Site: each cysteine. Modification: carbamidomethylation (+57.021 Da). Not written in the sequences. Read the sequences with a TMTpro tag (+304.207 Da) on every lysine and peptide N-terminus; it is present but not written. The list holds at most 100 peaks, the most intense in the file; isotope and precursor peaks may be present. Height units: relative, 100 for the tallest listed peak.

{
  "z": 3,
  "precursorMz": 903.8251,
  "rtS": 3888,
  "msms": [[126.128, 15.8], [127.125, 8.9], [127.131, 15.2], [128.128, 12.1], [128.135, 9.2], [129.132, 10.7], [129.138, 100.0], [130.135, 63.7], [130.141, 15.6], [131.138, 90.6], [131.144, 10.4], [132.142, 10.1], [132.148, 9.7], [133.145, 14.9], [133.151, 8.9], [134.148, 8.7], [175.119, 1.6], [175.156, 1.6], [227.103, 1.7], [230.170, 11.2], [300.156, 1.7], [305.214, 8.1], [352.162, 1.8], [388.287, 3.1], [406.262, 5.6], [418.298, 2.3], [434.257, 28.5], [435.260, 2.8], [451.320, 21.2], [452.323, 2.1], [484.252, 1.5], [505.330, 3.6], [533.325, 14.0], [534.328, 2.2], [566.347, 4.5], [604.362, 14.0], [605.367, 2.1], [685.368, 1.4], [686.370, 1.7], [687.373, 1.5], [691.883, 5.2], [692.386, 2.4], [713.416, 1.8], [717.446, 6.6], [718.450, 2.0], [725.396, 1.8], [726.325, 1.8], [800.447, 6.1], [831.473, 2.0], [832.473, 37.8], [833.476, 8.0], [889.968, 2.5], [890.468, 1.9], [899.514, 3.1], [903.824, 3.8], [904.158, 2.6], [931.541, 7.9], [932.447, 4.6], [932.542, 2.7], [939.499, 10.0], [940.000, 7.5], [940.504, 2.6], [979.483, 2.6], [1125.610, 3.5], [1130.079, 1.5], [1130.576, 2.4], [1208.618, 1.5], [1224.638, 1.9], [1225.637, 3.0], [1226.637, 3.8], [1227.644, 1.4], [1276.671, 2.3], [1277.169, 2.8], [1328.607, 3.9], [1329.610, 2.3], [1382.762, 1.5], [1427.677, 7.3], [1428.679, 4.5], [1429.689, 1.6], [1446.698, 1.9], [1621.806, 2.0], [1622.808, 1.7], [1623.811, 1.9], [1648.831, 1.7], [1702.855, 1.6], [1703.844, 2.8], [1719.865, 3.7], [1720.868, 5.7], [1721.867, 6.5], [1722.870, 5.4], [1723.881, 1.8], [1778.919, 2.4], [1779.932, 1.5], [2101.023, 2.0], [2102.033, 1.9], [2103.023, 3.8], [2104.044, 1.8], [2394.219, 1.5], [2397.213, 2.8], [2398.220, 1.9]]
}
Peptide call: EVALDVPSPDRTPEVSFDK (confidence 99%)
Modifications: only the fixed ones; Calculated mass: 2708.4518 Da; Intensity explained: 83%; Backbone bonds with an ion: 13 of 18; Order not fixed by the main ion series: P7-D10, R11-T12, P13-E14
Explained peaks:
- y1 +K, 451.32
- y2 +D, 566.35
- y3 +F, 713.42
- y4 +S, 800.45
- y5 +V, 899.51
- y7 +PE, 1125.61
- y9 +RT, 1382.76
- y9^2, 691.88
- y13, 1778.92
- y13^2, 889.97
- y14^2 +V, 939.50
- b1 +E, 434.26
- b2 +V, 533.33
- b3 +A, 604.36
- b4 +L, 717.45
- b5 +D, 832.47
- b6 +V, 931.54
- b18^2, 1130.08
- a1, 406.26
- a2, 505.33
- precursor^3, 903.82
- int. PE, 227.10
- int. ALD, 300.16
- int. RTPE, 484.25
- whole tag, 305.21
- tag reporter, 126.13
- tag reporter, 127.13
- tag reporter, 127.13
- tag reporter, 128.13
- tag reporter, 128.14
- tag reporter, 129.13
- tag reporter, 129.14
- tag reporter, 130.14
- tag reporter, 130.14
- tag reporter, 131.14
- tag reporter, 131.14
- tag reporter, 132.14
- tag reporter, 132.15
- tag reporter, 133.15
- tag reporter, 133.15
- tag reporter, 134.15
- b1 iso1, 435.26
- y1 iso1, 452.32
- b2 iso1, 534.33
- b3 iso1, 605.37
- y9^2 iso1, 692.39
- b4 iso1, 718.45
- b5 iso1, 833.48
- y13^2 iso1, 890.47
- precursor^3 iso1, 904.16
- b6 iso1, 932.54
- y14^2 iso1, 940.00
- y14^2 iso2, 940.50
- b18^2 iso1, 1130.58
- y13 iso1, 1779.93

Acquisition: Material from Rattus norvegicus was analysed. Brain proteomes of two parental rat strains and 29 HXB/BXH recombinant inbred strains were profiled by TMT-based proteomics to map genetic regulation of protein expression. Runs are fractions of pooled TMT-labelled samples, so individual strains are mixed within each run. Sample conditions: material: whole brain. Enzyme: trypsin. Spectra from Orbitrap Fusion, fragmentation method HCD.